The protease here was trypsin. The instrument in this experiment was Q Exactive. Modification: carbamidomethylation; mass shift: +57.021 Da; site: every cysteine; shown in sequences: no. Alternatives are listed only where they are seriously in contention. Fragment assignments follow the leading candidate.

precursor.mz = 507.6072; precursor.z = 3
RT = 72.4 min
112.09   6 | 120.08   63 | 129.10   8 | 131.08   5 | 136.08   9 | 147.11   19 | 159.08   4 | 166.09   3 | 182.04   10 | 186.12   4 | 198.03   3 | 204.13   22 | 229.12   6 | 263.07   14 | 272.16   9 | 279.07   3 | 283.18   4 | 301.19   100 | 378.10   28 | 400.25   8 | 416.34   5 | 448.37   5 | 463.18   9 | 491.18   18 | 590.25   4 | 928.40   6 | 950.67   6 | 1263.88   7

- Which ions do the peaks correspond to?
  [(120.08, "F immonium"), (129.10, "y1-H2O+"), (131.08, "SA-CO internal"), (147.11, "y1+"), (159.08, "SA internal"), (186.12, "y2-H2O+"), (204.13, "y2+"), (229.12, "DI internal"), (263.07, "b2+"), (272.16, "LSA internal"), (283.18, "y3-H2O+"), (301.19, "y3+"), (378.10, "b3+"), (400.25, "y4+"), (463.18, "a4+"), (491.18, "b4+"), (590.25, "b5+")]

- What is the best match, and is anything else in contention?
  DM(ox)DIVFLSALVPGK - 0.99

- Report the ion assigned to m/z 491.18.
  Identity of m/z 491.18: b4+ - the first 4 residues (DMDI), charge 1+.

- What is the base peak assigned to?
  mz=301.19; ion=y3+; description=the last 3 residues (PGK), charge 1+

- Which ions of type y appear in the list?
  y1, y2, y3 and y4.

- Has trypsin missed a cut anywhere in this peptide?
  No missed cleavages.